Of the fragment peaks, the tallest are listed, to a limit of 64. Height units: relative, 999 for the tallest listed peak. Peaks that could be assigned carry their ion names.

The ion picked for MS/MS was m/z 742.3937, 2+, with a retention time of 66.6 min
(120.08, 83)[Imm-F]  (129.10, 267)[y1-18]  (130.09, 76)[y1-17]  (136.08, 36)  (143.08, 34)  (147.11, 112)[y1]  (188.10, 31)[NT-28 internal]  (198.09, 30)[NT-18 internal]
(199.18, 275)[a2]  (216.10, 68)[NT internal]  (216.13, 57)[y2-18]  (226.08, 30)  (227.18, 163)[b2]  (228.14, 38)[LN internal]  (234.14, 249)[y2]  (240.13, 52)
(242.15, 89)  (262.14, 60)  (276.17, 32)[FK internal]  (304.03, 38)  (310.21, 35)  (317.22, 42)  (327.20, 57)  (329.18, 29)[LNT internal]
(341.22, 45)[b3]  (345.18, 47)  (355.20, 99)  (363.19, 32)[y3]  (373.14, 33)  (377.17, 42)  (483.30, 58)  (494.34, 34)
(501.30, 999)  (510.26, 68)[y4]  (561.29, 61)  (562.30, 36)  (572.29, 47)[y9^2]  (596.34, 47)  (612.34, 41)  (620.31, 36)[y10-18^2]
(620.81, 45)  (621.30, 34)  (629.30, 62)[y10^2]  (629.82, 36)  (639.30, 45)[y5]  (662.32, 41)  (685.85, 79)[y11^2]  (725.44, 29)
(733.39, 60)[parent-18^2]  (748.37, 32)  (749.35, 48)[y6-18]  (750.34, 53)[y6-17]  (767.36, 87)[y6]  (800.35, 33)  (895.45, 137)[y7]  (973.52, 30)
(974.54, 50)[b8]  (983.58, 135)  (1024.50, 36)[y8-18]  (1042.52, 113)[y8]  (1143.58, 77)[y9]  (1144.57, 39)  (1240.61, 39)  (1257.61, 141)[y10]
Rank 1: ILNTFKQEFESK (prob. 0.99)
PTMs: none; Theoretical neutral mass: 1482.7718 Da; Intensity explained: 53%; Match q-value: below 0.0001; Source protein: Phenylalanine--tRNA ligase alpha subunit (pheS, A0AAI8MMT2); Order taken from the database: none

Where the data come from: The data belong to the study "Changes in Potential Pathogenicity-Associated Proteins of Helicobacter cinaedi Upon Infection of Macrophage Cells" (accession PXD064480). Sample origin: Helicobacter cinaedi CCUG 18818 = ATCC BAA-847. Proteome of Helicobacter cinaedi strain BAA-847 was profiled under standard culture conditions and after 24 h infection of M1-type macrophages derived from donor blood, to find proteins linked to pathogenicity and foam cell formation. Experimental condition: strain: ATCC BAA-847. Enzyme: trypsin. The instrument was Q Exactive HF.